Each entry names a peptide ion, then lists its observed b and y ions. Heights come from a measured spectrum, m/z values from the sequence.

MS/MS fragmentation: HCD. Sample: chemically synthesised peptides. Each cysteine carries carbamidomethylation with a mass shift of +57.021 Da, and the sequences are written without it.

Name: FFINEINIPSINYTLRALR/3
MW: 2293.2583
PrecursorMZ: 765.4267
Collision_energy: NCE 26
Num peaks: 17
175.119 30 y1
295.144 420 b2
408.228 50 b3
522.271 30 b4
651.314 70 b5
652.378 629 y11++
708.920 150 y12++
764.398 30 b6
765.941 999 y13++
822.483 649 y14++
878.441 10 b7
887.005 350 y15++
944.026 969 y16++
991.525 40 b8
1000.568 579 y17++
1074.102 30 y18++
1303.748 20 y11

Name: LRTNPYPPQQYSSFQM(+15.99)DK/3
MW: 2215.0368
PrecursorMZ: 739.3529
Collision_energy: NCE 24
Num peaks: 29
147.113 25 y1
262.140 25 y2
291.672 74 b5++
373.203 86 b6++
409.175 25 y3
421.730 86 b7++
485.283 148 b4
511.218 25 y8++
534.285 37 b9++
537.234 25 y4
582.336 12 b5
598.315 123 b10++
679.846 86 b11++
684.302 25 y5
687.803 25 y11++
723.362 37 b12++
736.330 999 y12++
745.399 863 b6
766.878 25 b13++
771.334 74 y6
842.452 25 b7
858.366 185 y7
1021.430 148 y8
1067.563 62 b9
1149.488 74 y9
1195.622 37 b10
1277.547 25 y10
1374.599 99 y11
1471.652 99 y12

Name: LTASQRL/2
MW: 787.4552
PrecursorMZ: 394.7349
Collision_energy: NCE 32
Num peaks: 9
132.102 100 y1
215.139 120 b2
288.203 30 y2
329.188 20 b6++
416.262 50 y3
503.294 330 y4
574.331 999 y5
657.368 70 b6
675.378 659 y6

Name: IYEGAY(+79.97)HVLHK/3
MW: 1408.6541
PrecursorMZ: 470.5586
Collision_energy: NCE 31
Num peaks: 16
147.113 330 y1
277.155 210 b2
284.172 380 y2
397.256 210 y3
438.710 140 y6++
474.229 130 y7++
496.324 100 y4
502.739 999 y8++
567.261 380 y9++
633.383 130 y5
648.792 739 y10++
876.413 210 y6
947.450 60 y7
1004.471 420 y8
1013.413 120 b8
1133.514 30 y9

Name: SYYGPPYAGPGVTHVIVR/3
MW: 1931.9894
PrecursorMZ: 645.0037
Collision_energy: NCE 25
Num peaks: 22
175.119 20 y1
251.103 380 b2
362.727 10 y6++
387.271 20 y3
414.166 100 b3
471.187 100 b4
486.340 20 y4
489.298 30 y9++
517.809 90 y10++
553.327 60 y11++
568.240 10 b5
623.399 20 y5
634.859 40 y12++
683.385 310 y13++
724.446 40 y6
731.912 999 y14++
760.423 809 y15++
841.954 470 y16++
977.589 50 y9
1034.611 70 y10
1105.648 30 y11
1365.764 30 y13

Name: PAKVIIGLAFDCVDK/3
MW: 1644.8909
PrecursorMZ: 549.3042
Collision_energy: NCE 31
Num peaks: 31
147.113 220 y1
169.097 60 b2
255.176 70 b5++
262.140 190 y2
297.192 160 b3
311.718 70 b6++
318.637 10 y5++
340.229 150 b7++
361.208 90 y3
392.171 280 y6++
396.261 170 b4
396.771 130 b8++
427.689 100 y7++
432.289 50 b9++
484.231 40 y8++
509.345 270 b5
521.239 300 y4
563.337 20 b11++
622.429 140 b6
636.266 659 y5
679.450 549 b7
739.408 30 y13++
774.926 40 y14++
783.334 999 y6
792.534 140 b8
854.371 909 y7
863.571 100 b9
967.455 90 y8
1024.477 330 y9
1137.561 30 y10
1250.645 10 y11

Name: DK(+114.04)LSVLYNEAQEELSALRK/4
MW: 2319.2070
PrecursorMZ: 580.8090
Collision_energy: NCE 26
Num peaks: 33
147.113 10 y1
303.214 10 y2
329.182 10 b5++
358.172 40 b2
385.724 40 b6++
463.244 50 y12+++
467.256 30 b7++
471.256 80 b3
473.272 30 y8++
487.335 10 y4
517.599 180 y13+++
524.277 60 b8++
537.301 90 y9++
555.293 70 y14+++
558.288 80 b4
572.820 360 y10++
588.798 50 b9++
637.341 350 y11++
655.021 10 y17+++
657.357 519 b5
687.451 30 y6
694.362 999 y12++
770.441 480 b6
775.894 939 y13++
816.494 30 y7
832.436 190 y14++
881.970 30 y15++
925.486 20 y16++
933.504 70 b7
945.536 30 y8
1047.547 20 b8
1073.595 20 y9
1144.632 20 y10

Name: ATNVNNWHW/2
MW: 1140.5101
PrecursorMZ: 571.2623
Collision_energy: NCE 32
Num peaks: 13
173.092 410 b2
205.097 300 y1
287.135 330 b3
342.156 999 y2
386.203 80 b4
428.198 20 y6++
528.235 260 y3
535.744 20 y8++
642.278 270 y4
756.321 979 y5
855.390 430 y6
969.433 500 y7
1070.480 40 y8

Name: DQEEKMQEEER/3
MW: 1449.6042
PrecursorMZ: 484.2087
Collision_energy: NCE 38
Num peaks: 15
175.119 500 y1
244.093 280 b2
304.162 619 y2
373.135 30 b3
433.204 460 y3
475.224 260 y7++
539.745 50 y8++
562.247 669 y4
604.267 20 y9++
630.273 20 b5
690.305 729 y5
761.313 20 b6
821.346 999 y6
949.441 150 y7
1078.483 10 y8

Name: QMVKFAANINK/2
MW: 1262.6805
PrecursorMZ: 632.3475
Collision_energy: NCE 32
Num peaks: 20
147.113 420 y1
260.106 559 b2
261.156 869 y2
359.175 360 b3
374.240 160 y3
453.264 170 y8++
487.270 40 b4
488.283 200 y4
502.798 110 y9++
559.320 280 y5
568.318 180 y10++
630.357 579 y6
705.375 50 b6
776.412 50 b7
777.425 999 y7
890.455 160 b8
905.520 649 y8
1004.589 619 y9
1117.582 40 b10
1135.629 40 y10

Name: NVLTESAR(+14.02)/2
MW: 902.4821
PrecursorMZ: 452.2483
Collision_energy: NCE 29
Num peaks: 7
189.135 70 y1
214.119 270 b2
327.203 80 b3
347.204 90 y3
476.246 130 y4
577.294 500 y5
690.378 999 y6

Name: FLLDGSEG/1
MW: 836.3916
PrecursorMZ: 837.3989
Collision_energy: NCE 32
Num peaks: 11
205.082 80 y2
261.160 999 b2
292.114 70 y3
349.135 50 y4
374.244 90 b3
464.162 80 y5
489.271 130 b4
546.292 20 b5
577.246 130 y6
633.324 20 b6
690.330 20 y7

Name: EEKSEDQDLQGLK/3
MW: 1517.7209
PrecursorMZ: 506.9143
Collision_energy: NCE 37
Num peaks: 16
147.113 679 y1
259.092 20 b2
260.197 200 y2
317.218 999 y3
387.187 20 b3
445.277 589 y4
558.361 719 y5
603.262 50 b5
630.825 20 y11++
673.388 779 y6
718.289 150 b6
801.446 70 y7
916.473 50 y8
961.375 70 b8
1045.516 20 y9
1132.548 30 y10

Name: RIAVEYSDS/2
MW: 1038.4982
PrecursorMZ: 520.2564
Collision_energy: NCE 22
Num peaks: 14
106.050 310 y1
221.077 470 y2
308.109 190 y3
341.230 80 b3
366.706 90 b6++
410.222 160 b7++
440.298 300 b4
467.735 90 b8++
471.172 150 y4
569.341 999 b5
600.215 70 y5
732.404 739 b6
819.436 769 b7
934.463 589 b8